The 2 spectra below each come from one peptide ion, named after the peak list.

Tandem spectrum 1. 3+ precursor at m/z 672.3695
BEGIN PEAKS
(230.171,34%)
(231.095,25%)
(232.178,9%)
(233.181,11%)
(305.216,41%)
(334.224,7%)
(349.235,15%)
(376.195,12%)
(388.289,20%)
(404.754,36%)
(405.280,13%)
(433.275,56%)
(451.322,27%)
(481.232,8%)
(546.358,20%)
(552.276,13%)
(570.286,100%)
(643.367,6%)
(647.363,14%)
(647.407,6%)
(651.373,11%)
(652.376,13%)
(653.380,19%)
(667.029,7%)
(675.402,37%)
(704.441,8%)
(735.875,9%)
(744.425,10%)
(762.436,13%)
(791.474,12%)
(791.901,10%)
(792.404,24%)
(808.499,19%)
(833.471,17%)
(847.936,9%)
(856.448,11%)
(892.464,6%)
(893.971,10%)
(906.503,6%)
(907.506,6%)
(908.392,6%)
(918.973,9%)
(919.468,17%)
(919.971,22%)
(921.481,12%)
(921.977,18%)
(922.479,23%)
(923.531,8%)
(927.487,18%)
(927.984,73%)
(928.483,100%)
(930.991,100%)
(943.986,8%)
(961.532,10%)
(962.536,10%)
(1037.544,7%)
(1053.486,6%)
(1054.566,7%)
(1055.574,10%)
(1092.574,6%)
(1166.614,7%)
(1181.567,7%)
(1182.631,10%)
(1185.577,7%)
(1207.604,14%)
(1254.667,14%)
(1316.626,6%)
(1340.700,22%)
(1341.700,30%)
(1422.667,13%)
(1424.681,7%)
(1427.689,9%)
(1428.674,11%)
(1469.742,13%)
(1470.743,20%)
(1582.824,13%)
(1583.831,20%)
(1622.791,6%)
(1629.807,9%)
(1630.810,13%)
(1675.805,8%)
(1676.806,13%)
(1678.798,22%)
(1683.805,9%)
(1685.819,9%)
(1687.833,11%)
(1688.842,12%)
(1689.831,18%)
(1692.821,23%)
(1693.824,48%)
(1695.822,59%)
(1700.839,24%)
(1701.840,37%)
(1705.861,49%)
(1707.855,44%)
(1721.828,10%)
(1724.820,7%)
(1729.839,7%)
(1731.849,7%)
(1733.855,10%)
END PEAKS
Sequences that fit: {"[+304.2071]-QLESAQMDSNRK[+304.2071]": 0.99}
Chemical formula: C71[13C]14H145N21[15N]4O28S
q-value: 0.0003
Observed mass: 2014.087 Da
Matched peaks: y1 at 451.322, y4 at 808.499, y4^2 at 404.754, y5 at 923.531, y6 at 1054.566, y7 at 1182.631, y9 at 1340.700, y10 at 1469.742, y11 at 1582.824, b1 at 433.275, b2 at 546.358, b3 at 675.402, b4 at 762.436, b5 at 833.471, b6 at 961.532, b7 at 1092.574, b8 at 1207.604, y3-17 at 704.441, y4-17 at 791.474, y5-17 at 906.503, y6-17 at 1037.544, b4-18 at 744.425, a1 at 405.280, a3 at 647.407, intact tag at 305.216, y5-17+i at 907.506, b6+i at 962.536, y9+i at 1341.700, y10+i at 1470.743, y11+i at 1583.831

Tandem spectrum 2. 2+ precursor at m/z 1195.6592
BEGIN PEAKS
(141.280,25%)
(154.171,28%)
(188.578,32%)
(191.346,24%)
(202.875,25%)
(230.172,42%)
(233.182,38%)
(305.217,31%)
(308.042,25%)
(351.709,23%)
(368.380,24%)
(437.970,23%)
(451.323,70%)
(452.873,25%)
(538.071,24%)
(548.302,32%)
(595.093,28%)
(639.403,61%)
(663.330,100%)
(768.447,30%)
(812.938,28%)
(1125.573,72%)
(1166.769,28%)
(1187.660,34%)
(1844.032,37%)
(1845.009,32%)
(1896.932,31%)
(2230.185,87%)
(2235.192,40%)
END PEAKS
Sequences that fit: {"[+304.2071]-QDDLGK[+304.2071]GGNEESTK[+304.2071]": 0.90}
Chemical formula: C82[13C]21H171N21[15N]6O36
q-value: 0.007
Taxon: Mus musculus
Observed mass: 2389.304 Da
Matched peaks: y1 at 451.323, y3 at 639.403, y4 at 768.447, y8 at 1125.573, b2 at 548.302, b3 at 663.330, intact tag at 305.217

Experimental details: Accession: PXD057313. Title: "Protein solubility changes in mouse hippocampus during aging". Species of origin: Mus musculus. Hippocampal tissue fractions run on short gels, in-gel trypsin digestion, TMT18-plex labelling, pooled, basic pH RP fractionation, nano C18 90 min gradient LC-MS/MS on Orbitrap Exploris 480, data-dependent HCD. The peptides come from proteins digested with trypsin. Mass spectrometer: Orbitrap Exploris 480. Fragmentation method: HCD.